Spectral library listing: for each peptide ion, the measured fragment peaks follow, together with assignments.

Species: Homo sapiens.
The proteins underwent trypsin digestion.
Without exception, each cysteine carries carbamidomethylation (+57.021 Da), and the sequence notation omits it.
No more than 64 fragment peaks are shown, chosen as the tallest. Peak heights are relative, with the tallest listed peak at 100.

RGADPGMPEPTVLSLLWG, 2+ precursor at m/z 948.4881
(245.09,20)
(262.11,13) y2
(263.12,11)
(296.20,14) TVL-H2O internal
(300.17,24) LW internal
(314.21,9) TVL internal
(342.17,7)
(343.18,8)
(375.20,30) y3
(400.19,23) b4
(456.26,9)
(484.23,20)
(498.29,8) PTVLS internal
(505.73,9)
(546.25,9) b11-H2O²⁺
(595.78,24) b12-H2O²⁺
(596.29,26) b12-NH3²⁺
(598.78,8)
(604.79,27) b12²⁺
(605.29,18)
(619.36,11)
(633.34,12)
(661.33,47) b13²⁺
(674.25,9)
(676.27,8)
(685.30,73) b7
(695.84,100) b14-H2O²⁺
(697.00,7)
(704.85,42) b14²⁺
(706.39,12)
(741.31,8)
(747.39,7)
(750.31,7)
(752.39,73) b15-H2O²⁺
(761.89,22)
(770.82,9)
(771.83,11)
(778.34,11)
(807.34,13)
(817.93,12) b16²⁺
(818.43,58)
(828.38,7)
(854.39,14)
(855.37,8)
(863.45,7)
(883.92,10)
(893.90,13)
(910.97,28) b17²⁺
(911.41,29) b9
(922.92,9)
(923.44,7)
(931.48,10)
(950.41,15)
(985.57,13) y9
(1078.55,15)
(1131.53,9)
(1150.91,12)
(1192.64,7)
(1208.57,15) b12
(1209.57,19) b12 M+1
(1283.24,7)
(1321.66,14) b13
(1521.77,15) b15
(1634.85,13) b16
Probability correct: 0.99